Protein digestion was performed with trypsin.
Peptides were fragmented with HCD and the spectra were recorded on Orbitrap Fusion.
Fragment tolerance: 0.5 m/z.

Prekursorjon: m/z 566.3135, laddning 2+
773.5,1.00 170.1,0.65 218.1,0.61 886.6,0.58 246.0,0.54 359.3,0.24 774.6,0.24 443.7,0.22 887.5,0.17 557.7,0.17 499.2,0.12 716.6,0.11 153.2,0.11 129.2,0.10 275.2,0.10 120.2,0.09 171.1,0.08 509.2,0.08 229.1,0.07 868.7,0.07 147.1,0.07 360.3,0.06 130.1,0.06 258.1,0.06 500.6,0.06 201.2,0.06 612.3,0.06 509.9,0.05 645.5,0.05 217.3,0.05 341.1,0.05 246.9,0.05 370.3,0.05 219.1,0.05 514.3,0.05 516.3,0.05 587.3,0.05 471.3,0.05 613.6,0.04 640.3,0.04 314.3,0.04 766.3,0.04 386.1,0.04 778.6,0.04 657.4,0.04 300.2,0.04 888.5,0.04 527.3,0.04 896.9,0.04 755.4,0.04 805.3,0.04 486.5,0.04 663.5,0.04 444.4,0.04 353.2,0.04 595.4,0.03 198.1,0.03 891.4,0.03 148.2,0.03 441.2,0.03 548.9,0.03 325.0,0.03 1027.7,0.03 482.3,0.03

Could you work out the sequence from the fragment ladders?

Precursor m/z 566.3135, charge 2+, neutral mass 1130.612 Da.

Take water plus a proton (19.018) as the start and read the y series from the C-terminus:
y1 147.1: +128.1 = K/Q
y2 275.2: +128.1 = K/Q
y4 516.3: +241.1 = perhaps K/Q + L/I (order unknown)
y5 645.5: +129.2 = E
y6 716.6: +71.1 = A
y7 773.5: +56.9 = G
y8 886.6: +113.1 = L/I
From the last y ion to the whole peptide (MH+): 245.0 = perhaps M + N (order unknown)

From the N-terminus, the b series, with one proton (1.007) as its origin:
b2 246.0: +245.0 = perhaps M + N (order unknown)
b3 359.3: +113.3 = L/I

From these steps alone: (245.0 Da)LGAE(241.1 Da)(K/Q)(K/Q). Each L may be isoleucine.

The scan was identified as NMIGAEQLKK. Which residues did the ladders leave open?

245.0 = NM (calculated 245.083)
241.1 = QL (calculated 241.143)
Whole peptide: calculated 1130.612 Da, measured 1130.612.

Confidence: 99%
Annotated peaks: 147.1 = y1+ | 275.2 = y2+ | 516.3 = y4+ | 645.5 = y5+ | 716.6 = y6+ | 773.5 = y7+ | 886.6 = y8+ | 443.7 = y8++ | 246.0 = b2+ | 359.3 = b3+ | 129.2 = y1-H2O+ | 370.3 = y3-H2O+ | 499.2 = y4-NH3+ | 755.4 = y7-H2O+ | 868.7 = y8-H2O+ | 229.1 = b2-NH3+ | 218.1 = a2+ | 360.3 = b3+ isotope | 774.6 = y7+ isotope | 887.5 = y8+ isotope